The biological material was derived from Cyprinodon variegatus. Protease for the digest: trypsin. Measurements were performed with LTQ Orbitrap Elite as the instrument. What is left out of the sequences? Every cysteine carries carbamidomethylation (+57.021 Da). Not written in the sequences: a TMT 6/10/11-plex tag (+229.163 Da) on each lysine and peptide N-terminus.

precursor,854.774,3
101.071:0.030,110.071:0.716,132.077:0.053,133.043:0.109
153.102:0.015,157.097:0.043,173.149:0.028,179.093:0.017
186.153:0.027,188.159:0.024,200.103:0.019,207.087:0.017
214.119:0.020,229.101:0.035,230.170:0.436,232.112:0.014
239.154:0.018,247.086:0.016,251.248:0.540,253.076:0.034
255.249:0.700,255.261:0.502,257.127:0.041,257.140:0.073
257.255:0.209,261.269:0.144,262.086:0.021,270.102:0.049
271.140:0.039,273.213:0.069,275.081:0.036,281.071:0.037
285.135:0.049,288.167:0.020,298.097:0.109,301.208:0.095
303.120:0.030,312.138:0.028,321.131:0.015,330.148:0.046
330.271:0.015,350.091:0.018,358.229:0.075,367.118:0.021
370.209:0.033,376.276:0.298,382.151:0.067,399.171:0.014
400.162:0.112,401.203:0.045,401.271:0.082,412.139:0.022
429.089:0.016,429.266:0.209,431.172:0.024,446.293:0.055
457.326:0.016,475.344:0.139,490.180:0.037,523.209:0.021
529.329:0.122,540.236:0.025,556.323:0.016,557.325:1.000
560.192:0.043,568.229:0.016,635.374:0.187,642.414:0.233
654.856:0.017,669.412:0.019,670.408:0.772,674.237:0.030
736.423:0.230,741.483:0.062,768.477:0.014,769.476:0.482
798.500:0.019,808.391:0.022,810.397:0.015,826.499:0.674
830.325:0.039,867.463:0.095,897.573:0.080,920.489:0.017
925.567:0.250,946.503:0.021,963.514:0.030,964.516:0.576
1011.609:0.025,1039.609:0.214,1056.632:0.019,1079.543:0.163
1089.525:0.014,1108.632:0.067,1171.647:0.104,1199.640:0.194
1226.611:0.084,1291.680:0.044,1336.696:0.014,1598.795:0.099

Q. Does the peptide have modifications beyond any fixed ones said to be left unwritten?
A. The answer is no.

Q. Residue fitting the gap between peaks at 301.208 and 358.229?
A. The distance between the peaks is 57.021, which fits the residue mass of glycine (G), 57.021.

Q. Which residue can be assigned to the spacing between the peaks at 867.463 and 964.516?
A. The difference is 97.053, which corresponds to proline (P), residue mass 97.053.

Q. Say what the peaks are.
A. 376.276 y(1) +K | 475.344 y(2) +V | 635.374 y(3) +C | 736.423 y(4) +T | 867.463 y(5) +M | 964.516 y(6) +P | 1079.543 y(7) +D | 1226.611 y(8) +F | 301.208 b(1) +A | 358.229 b(2) +G | 429.266 b(3) +A | 557.325 b(4) +Q | 670.408 b(5) +I | 769.476 b(6) +V | 826.499 b(7) +G | 925.567 b(8) +V | 1039.609 b(9) +N | 1199.640 b(10) +C | 1336.696 b(11) +H | 1598.795 b(13) +FD | 946.503 y(6)-H2O | 273.213 a(1) | 401.271 a(3) | 529.329 a(4) | 642.414 a(5) | 741.483 a(6) | 798.500 a(7) | 897.573 a(8) | 1011.609 a(9) | 1171.647 a(10) | 157.097 VG internal | 200.103 AQ internal | 214.119 VN internal | 229.101 PM internal | 247.086 NC-CO internal | 257.127 GAQ internal | 257.140 HF-CO internal | 262.086 TC internal | 270.102 CH-CO internal | 271.140 GVN internal | 275.081 NC internal | 285.135 HF internal | 298.097 CH internal | 312.138 PMT-H2O internal | 330.148 PMT internal | 370.209 GAQI internal | 400.162 HFD internal | 412.139 NCH internal | 431.172 GVNC internal | 490.180 PMTC internal | 560.192 CHFD internal | 101.071 imm. Q | 110.071 imm. H | 133.043 imm. C(cam) | 230.170 cleaved tag

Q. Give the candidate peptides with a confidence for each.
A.
1) AGAQIVGVNCHFDPMTCVK	very high, 99%